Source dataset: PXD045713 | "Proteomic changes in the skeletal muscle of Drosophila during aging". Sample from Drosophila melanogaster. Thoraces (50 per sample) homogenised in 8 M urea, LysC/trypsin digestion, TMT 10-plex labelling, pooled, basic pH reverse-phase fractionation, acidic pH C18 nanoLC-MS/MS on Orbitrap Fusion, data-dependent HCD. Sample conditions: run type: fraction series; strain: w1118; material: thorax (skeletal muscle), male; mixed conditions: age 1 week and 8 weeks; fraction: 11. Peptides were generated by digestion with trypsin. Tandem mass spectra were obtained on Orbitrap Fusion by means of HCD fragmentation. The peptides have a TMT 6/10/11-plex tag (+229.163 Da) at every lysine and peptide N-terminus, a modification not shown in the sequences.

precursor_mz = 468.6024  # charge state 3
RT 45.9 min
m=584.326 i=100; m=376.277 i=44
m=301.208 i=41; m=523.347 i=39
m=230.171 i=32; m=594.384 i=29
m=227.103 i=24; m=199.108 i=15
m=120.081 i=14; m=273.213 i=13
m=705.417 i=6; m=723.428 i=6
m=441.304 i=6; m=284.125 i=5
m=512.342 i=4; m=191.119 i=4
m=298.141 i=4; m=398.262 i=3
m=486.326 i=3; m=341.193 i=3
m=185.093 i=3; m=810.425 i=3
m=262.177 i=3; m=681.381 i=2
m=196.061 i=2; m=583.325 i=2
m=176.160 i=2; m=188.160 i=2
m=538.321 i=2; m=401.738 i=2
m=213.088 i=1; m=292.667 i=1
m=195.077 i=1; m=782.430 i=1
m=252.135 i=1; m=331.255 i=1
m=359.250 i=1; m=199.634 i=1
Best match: APADPEAFK (99%)
Chemical formula: C59[13C]8H104N12[15N]2O18
Calculated monoisotopic mass: 1402.7862 Da
Share of listed intensity explained: 93%
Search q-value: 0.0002
Peak identities: immonium F at 120.081; internal DP-CO at 185.093; internal PE-CO at 199.108; internal DP at 213.088; internal PE at 227.103; whole tag at 230.171; y2++ at 262.177; a1 at 273.213; internal PAD at 284.125; internal PEA at 298.141; b1 at 301.208; y1-NH3 at 359.250; y1 at 376.277; b2 at 398.262; y5-H2O++ at 401.738; a3 at 441.304; y2 at 523.347; b4 at 584.326; y3 at 594.384; b5 at 681.381; y4-H2O at 705.417; y4 at 723.428; a6 at 782.430; b6 at 810.425